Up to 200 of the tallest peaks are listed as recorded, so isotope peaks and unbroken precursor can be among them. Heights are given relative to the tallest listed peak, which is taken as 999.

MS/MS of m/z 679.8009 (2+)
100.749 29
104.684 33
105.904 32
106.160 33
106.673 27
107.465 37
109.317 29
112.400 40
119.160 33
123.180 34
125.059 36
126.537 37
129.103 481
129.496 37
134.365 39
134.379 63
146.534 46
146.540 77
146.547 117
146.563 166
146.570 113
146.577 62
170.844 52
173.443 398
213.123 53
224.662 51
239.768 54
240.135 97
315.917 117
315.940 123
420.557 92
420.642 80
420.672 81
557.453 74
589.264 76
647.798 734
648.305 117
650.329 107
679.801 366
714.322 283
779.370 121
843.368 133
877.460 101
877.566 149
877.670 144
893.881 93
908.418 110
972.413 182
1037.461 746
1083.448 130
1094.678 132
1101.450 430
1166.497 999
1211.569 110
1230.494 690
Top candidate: KEEEETRQM(+15.99)Y, 99%
PTMs: oxidation on M9 | Calculated monoisotopic mass: 1357.5820 Da | Mass error: +3.9 ppm | Bond coverage: 6 of 9 | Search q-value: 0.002 | Protein match: Inner nuclear membrane protein Man1 (LEMD3, Q9Y2U8) | Location: 658-667 | Species: Homo sapiens
Fragment matches:
ion	m/z
b2-H2O	240.135
b9^2+	589.264
precursor-CH4SO^2+	647.798
precursor-CH4SO^2+ iso1	648.305
y5-CH4SO	650.329
precursor^2+	679.801
y5	714.322
y6-CH4SO	779.370
y6	843.368
y7-CH4SO	908.418
y7	972.413
y8-CH4SO	1037.461
y8-H2O	1083.448
y8	1101.450
y9-CH4SO	1166.497
y9	1230.494

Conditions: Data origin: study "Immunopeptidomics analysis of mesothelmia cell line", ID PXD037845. This one is from Homo sapiens. Enzyme field: none; sample not digested. Run on Orbitrap Fusion.